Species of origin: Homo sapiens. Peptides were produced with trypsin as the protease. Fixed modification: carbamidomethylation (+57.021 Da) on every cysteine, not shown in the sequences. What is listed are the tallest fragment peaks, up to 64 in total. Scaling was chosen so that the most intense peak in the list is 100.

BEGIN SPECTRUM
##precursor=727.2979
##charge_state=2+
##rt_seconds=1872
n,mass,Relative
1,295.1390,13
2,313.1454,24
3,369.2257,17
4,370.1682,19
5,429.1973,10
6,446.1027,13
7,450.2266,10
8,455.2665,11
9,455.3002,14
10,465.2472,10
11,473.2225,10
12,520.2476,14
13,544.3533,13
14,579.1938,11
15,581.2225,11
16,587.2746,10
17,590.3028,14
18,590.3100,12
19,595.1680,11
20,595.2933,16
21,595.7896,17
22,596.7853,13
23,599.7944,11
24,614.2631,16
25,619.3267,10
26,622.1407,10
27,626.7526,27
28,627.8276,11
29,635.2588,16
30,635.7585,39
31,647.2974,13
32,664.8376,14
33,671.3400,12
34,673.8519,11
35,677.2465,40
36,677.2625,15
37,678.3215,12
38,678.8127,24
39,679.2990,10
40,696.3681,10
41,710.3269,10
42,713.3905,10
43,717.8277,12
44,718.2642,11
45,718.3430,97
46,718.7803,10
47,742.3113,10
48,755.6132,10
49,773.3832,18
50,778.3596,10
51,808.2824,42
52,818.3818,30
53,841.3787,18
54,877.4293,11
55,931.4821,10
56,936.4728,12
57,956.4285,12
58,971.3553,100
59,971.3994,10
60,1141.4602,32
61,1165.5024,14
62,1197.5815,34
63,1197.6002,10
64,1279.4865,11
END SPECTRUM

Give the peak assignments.
677.2465 (y4) | 808.2824 (y5) | 971.3553 (y6) | 1141.4602 (y8) | 635.2588 (y9++) | 313.1454 (b3) | 370.1682 (b4) | 1279.4865 (b10) | 626.7526 (y9-NH3++) | 295.1390 (b3-H2O) | 465.2472 (b5-H2O) | 678.3215 (prec-H3PO4++) | 718.7803 (prec-NH3++)

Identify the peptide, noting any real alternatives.
1. PSQGIYMVY(+79.97)CR: very high

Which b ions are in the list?
b3, b4 and b10.